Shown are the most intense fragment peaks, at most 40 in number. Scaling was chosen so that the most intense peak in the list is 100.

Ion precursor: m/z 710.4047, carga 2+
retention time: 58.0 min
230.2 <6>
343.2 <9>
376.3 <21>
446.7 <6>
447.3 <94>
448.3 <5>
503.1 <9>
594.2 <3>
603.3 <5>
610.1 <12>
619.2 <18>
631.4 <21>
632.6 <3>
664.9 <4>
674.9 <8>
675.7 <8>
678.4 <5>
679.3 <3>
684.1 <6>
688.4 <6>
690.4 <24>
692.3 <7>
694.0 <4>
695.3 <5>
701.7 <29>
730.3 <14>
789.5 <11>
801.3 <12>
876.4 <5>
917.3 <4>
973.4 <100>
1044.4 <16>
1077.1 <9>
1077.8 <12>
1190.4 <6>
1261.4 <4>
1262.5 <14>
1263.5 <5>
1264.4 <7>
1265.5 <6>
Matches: {"[+229.1629]-LC[+57.0215]QVAGDAK[+229.1629]": "very strong, 99%"}
Modified residues: a TMT 6/10/11-plex tag on the N-terminus, carbamidomethylation on C2 and a TMT 6/10/11-plex tag on K9
Formula: C55[13C]8H108N14[15N]2O18S
Error: -0.6 ppm
Matched intensity: 67%
Protein: Neural cell adhesion molecule 1 (Ncam1, P13595)
Precursor neutral mass: 1418.795 Da
Specificity: one end was not made by the enzyme
Ion assignments: 973.4 is b7, 447.3 is y2, 690.4 is y5, 376.3 is y1, 631.4 is b3, 619.2 is y4, 1044.4 is b8, 730.3 is b4, 801.3 is b5, 789.5 is y6, 343.2 is b1, 503.1 is b2, 448.3 is y2 iso1, 603.3 is a3, 917.3 is y7

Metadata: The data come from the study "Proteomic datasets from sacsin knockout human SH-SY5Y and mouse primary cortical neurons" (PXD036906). The sample was prepared from Mus musculus. The peptides come from proteins digested with trypsin. The peptide ions were fragmented by CID. Fragment tolerance: 0.5 m/z.